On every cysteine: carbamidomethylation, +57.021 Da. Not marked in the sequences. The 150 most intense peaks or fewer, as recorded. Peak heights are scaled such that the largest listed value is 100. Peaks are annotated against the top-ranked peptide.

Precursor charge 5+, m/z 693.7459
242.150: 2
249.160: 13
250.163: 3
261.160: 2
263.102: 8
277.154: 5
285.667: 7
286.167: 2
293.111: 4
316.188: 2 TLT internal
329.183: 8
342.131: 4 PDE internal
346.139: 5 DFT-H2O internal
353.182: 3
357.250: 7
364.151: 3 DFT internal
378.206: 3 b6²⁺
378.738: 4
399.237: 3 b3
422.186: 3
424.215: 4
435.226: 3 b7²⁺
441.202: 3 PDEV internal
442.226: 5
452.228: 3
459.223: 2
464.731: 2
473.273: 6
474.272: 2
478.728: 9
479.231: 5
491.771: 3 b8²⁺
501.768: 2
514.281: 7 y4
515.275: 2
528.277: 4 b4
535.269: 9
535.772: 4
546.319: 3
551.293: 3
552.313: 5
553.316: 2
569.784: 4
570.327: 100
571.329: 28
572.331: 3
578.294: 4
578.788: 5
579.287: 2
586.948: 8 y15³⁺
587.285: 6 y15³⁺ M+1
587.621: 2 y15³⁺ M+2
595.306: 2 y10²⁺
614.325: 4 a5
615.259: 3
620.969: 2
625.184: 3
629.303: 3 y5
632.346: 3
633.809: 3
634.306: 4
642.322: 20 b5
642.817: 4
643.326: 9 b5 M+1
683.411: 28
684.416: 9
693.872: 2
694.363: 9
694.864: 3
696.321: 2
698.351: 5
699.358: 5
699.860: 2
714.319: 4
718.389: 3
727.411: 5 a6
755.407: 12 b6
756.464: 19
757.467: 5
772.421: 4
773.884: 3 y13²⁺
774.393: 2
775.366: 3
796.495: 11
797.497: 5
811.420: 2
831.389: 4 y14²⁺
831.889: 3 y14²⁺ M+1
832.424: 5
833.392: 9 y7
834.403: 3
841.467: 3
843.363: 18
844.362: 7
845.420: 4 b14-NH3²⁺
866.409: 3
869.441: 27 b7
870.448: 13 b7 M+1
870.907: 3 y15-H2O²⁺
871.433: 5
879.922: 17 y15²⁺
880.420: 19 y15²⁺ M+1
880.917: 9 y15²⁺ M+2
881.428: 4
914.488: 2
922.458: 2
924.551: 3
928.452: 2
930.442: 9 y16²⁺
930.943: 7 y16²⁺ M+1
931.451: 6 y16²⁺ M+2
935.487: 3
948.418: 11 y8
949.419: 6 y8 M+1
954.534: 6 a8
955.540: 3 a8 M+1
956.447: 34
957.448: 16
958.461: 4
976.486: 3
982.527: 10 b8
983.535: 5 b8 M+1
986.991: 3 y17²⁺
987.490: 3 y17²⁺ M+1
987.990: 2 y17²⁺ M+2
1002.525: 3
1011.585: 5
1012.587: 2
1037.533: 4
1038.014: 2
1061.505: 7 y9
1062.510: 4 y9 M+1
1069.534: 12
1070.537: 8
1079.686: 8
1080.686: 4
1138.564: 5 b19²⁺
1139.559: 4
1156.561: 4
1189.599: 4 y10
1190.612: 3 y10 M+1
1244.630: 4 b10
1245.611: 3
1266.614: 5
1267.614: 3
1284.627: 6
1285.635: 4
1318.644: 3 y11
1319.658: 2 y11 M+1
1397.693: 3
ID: RLEENINIFDFTLTPDEVEKIN[+0.9840]GFDTHTR
Confidence: 99%
Modified residues: deamidation on N22
Molecular formula: C153H234N40O52
Precursor mass error: +1.0 ppm
Cleavages seen: 19 of 28
Protein match: 3DE-3beta-reductase (101735876, A0A1B2G267)
Location: 286-314
Taxon: Bombyx mori
Neutral mass: 3463.693 Da

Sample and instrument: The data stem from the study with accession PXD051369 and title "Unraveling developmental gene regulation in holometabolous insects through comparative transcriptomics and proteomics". The sample material stems from Bombyx mori. Cryo-milled whole animals lysed in LDS/DTT, short NuPAGE gel run, in-gel trypsin digestion, C18 StageTips; 50 cm C18 nanoLC, Orbitrap Exploris 480, positive mode, top-20 DDA; MaxQuant LFQ. Sample conditions: material: whole animal; time: egg, freshly laid (white); stage: egg. The proteins underwent trypsin digestion. Which instrument and fragmentation? Orbitrap Exploris 480 and HCD.